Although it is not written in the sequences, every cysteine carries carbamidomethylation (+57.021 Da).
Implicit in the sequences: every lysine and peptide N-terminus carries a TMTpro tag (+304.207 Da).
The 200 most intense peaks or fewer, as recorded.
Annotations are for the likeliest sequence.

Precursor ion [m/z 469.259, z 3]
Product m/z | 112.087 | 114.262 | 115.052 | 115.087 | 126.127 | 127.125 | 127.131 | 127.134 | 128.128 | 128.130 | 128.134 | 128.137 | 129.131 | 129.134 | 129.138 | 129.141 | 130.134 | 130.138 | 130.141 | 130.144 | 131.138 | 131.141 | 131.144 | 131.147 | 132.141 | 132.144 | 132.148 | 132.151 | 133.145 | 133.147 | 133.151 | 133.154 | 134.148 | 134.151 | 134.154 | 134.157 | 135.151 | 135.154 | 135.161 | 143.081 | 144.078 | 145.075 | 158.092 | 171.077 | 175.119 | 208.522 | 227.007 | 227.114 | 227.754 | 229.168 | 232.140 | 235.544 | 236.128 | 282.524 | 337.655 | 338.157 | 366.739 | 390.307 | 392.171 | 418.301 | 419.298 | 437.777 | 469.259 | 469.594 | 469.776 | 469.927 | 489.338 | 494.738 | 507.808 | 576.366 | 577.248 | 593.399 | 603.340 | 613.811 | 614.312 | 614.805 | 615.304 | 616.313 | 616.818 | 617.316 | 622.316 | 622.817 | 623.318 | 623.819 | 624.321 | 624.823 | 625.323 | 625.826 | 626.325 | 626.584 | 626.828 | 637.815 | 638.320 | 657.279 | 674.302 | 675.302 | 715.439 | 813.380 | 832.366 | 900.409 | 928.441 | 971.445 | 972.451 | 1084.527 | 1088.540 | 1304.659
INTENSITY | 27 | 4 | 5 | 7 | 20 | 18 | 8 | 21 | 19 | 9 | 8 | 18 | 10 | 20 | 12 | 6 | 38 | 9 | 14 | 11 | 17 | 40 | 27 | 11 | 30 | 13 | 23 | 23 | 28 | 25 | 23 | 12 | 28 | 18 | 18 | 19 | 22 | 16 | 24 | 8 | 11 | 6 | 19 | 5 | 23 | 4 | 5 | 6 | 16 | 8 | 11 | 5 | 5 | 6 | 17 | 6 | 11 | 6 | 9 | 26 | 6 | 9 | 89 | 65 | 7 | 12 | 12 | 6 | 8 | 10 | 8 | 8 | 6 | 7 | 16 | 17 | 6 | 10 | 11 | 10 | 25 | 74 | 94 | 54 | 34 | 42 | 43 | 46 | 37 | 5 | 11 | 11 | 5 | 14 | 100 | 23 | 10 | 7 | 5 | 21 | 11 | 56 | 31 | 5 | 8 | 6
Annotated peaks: 175.12 (y1); 232.14 (y2); 392.17 (y3); 577.25 (y5); 674.30 (y6); 337.66 (y6²⁺); 494.74 (y9²⁺); 418.30 (b1); 489.34 (b2); 576.37 (b3); 366.74 (b4²⁺); 507.81 (b7²⁺); 158.09 (y1-NH3); 657.28 (y6-NH3); 813.38 (y7-NH3); 900.41 (y8-NH3); 971.45 (y9-NH3); 715.44 (b4-NH3); 390.31 (a1); 469.26 (precursor³⁺); 112.09 (R-NH3 immonium); 126.13 (tag reporter); 127.13 (tag reporter); 127.13 (tag reporter); 127.13 (tag reporter); 128.13 (tag reporter); 128.13 (tag reporter); 128.13 (tag reporter); 128.14 (tag reporter); 129.13 (tag reporter); 129.13 (tag reporter); 129.14 (tag reporter); 129.14 (tag reporter); 130.13 (tag reporter); 130.14 (tag reporter); 130.14 (tag reporter); 130.14 (tag reporter); 131.14 (tag reporter); 131.14 (tag reporter); 131.14 (tag reporter); 131.15 (tag reporter); 132.14 (tag reporter); 132.14 (tag reporter); 132.15 (tag reporter); 132.15 (tag reporter); 133.15 (tag reporter); 133.15 (tag reporter); 133.15 (tag reporter); 133.15 (tag reporter); 134.15 (tag reporter); 134.15 (tag reporter); 134.15 (tag reporter); 134.16 (tag reporter); 135.15 (tag reporter); 135.15 (tag reporter); 135.16 (tag reporter); 338.16 (y6²⁺ isotope); 469.59 (precursor³⁺ isotope); 469.93 (precursor³⁺ 2nd isotope); 675.30 (y6 isotope); 972.45 (y9-NH3 isotope)
Best hit: IASRPGQCGR
Assignment confidence: 0.99
Formula: C51[13C]7H101N19[15N]2O17S
Bonds covered: 8 of 9
Source protein: Small ribosomal subunit protein eS8 (RPS8, P62241)
Location: 175-184
Taxon: Homo sapiens
Specificity: one end was not made by the enzyme

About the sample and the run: Sample organism: Homo sapiens. Experimental condition: material: cells. For digestion, trypsin was used. The technique used to fragment the peptides was HCD.